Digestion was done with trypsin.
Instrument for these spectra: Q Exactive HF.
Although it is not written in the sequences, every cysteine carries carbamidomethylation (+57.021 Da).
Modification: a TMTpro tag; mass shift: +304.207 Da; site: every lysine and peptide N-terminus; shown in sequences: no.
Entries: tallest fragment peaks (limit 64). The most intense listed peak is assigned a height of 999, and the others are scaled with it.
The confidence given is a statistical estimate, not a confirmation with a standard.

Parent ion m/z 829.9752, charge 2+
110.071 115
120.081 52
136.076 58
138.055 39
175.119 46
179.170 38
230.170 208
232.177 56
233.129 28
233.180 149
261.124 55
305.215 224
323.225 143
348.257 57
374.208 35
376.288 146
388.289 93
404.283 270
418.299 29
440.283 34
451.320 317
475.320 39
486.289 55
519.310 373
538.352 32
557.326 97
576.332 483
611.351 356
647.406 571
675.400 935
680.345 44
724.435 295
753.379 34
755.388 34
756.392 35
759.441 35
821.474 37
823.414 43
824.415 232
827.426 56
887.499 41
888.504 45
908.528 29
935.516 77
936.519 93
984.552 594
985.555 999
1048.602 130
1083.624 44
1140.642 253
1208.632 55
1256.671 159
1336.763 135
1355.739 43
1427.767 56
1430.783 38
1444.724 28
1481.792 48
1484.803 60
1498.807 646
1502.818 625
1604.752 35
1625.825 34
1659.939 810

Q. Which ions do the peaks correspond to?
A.
  451.320 y1 +K
  611.351 y2 +C
  724.435 y3 +L
  887.499 y4 +Y
  984.552 y5 +P
  1083.624 y6 +V
  1140.642 y7 +G
  404.283 b1 +V
  519.310 b2 +D
  576.332 b3 +G
  675.400 b4 +V
  935.516 b6 +PY
  1048.602 b7 +L
  1208.632 b8 +C
  376.288 a1
  647.406 a4
  233.129 int. PY-CO
  261.124 int. PY
  374.208 int. PYL
  136.076 immonium Y
  305.215 whole tag
  888.504 y4 isotope

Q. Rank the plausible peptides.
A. VDGVPYLCK (very strong)

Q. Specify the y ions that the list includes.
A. y1, y2, y3, y4, y5, y6 and y7.

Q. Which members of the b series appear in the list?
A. b1, b2, b3, b4, b6, b7 and b8.